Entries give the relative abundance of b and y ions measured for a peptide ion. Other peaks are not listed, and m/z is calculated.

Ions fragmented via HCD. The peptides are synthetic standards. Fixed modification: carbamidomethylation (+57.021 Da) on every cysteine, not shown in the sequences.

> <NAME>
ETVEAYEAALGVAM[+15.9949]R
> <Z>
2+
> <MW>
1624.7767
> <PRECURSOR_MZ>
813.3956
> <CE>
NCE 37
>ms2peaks
175.119:82 y1;231.098:100 b2;322.154:14 y2;
330.166:46 b3;393.191:52 y3;459.209:26 b4;
492.260:18 y4;530.246:18 b5;549.281:94 y5;
662.365:45 y6;733.403:49 y7;804.440:66 y8;
933.482:58 y9;1096.546:42 y10;1167.583:26 y11;
1296.625:16 y12
END

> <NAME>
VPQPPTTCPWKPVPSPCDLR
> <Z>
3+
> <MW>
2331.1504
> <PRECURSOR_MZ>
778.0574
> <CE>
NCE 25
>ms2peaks
175.119:2 y1;197.128:7 b2;288.203:11 y2;
325.187:9 b3;422.240:2 b4;422.703:5 y7^2;
584.811:7 y10^2;677.850:1 y11^2;744.887:6 b13^2;
844.398:19 y7;881.419:7 b8;907.440:2 y15^2;
955.966:10 y16^2;965.471:4 b17^2;1004.493:100 y17^2;
1022.985:8 b18^2;1040.519:27 y9;1068.522:12 y18^2;
1164.551:15 b10
END

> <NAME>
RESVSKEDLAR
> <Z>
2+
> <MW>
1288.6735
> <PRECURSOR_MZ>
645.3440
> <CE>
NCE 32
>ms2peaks
175.119:47 y1;359.240:100 y3;466.228:13 b8^2;
474.267:14 y4;816.421:10 b7;818.437:10 y7;
917.505:9 y8;931.448:71 b8;1004.537:11 y9;
1115.569:23 b10;1133.580:28 y10
END

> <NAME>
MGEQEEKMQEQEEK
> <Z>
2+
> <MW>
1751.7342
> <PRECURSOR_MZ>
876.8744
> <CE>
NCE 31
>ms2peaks
147.113:40 y1;189.069:28 b2;276.155:67 y2;
318.112:45 b3;405.198:32 y3;446.170:36 b4;
482.199:3 b8^2;525.250:6 y8^2;533.257:39 y4;
575.213:30 b5;589.772:3 y9^2;610.750:6 b10^2;
654.293:5 y10^2;662.299:46 y5;674.779:13 b11^2;
704.256:32 b6;718.322:43 y11^2;739.300:17 b12^2;
782.843:34 y12^2;790.358:53 y6;803.822:9 b13^2;
811.354:80 y13^2;832.351:23 b7;921.398:100 y7;
963.391:38 b8;1049.493:71 y8;1091.450:31 b9;
1178.536:66 y9;1220.492:30 b10;1307.578:55 y10;
1348.551:17 b11;1435.637:12 y11;1477.593:29 b12;
1606.636:16 b13;1621.701:5 y13
END